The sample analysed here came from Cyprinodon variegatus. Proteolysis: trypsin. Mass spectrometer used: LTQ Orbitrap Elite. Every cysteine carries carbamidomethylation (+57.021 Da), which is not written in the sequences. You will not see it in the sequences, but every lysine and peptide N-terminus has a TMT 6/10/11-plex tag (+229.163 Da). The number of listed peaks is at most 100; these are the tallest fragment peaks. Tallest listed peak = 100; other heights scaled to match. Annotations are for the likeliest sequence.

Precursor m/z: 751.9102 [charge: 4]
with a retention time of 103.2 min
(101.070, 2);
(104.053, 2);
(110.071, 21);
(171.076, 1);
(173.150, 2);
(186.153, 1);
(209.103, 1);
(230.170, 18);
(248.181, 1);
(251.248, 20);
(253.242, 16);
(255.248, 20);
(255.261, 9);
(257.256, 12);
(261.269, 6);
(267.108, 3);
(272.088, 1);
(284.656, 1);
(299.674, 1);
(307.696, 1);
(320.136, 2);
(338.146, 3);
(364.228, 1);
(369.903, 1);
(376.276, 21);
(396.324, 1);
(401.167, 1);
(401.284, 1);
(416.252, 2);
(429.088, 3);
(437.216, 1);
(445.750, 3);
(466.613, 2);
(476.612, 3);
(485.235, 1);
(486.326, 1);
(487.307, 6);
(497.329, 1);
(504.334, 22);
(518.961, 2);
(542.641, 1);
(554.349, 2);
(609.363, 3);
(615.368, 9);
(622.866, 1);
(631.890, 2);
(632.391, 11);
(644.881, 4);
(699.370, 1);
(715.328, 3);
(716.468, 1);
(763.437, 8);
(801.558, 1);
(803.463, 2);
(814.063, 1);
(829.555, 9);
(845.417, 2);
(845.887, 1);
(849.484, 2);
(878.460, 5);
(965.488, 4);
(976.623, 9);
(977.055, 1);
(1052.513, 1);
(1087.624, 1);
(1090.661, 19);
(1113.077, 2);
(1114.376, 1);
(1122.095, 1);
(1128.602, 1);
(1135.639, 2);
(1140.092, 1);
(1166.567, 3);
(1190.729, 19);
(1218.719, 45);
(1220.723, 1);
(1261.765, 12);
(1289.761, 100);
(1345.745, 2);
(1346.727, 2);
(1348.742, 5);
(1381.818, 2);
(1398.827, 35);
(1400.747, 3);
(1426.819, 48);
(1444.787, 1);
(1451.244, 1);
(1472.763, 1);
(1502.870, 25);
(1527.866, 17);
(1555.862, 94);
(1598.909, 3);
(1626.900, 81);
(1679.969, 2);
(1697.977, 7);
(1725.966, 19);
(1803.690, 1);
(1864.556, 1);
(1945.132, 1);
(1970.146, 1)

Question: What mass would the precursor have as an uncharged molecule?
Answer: Applying (m/z − 1.00728) × 4 yields 3003.612 Da.

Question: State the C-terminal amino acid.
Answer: Lysine (K)

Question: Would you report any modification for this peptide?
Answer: None.

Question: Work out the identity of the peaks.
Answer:
ion	m/z
imm. Q	101.070
imm. M	104.053
imm. H	110.071
int AH	209.103
cleaved tag	230.170
int HE	267.108
int AHE-H2O	320.136
int AHE	338.146
y1	376.276
int HEAV	437.216
y2-H2O	486.326
y2-NH3	487.307
y2	504.334
y3-NH3	615.368
y3	632.391
b2	716.468
y4	763.437
a3	801.558
b3	829.555
y5	878.460
y6	965.488
b4	976.623
b13^2+	977.055
b5	1090.661
b16-NH3^2+	1113.077
y8	1166.567
a6	1190.729
b6	1218.719
a7	1261.765
b7	1289.761
a8	1398.827
b8	1426.819
a9	1527.866
b9	1555.862
a10	1598.909
b10	1626.900
a11	1697.977
b11	1725.966

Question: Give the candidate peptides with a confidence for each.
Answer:
  EKLFNQAHEAVLNSSDMQQK - 99%

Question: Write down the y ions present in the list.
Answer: y1, y2, y3, y4, y5, y6 and y8.

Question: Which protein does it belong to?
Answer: glutathione transferase (A0A3Q2FE54), residues 203 to 222.

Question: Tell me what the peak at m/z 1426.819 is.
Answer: You are looking at b8 at m/z 1426.819, which corresponds to the first 8 residues (EKLFNQAH), charge 1+.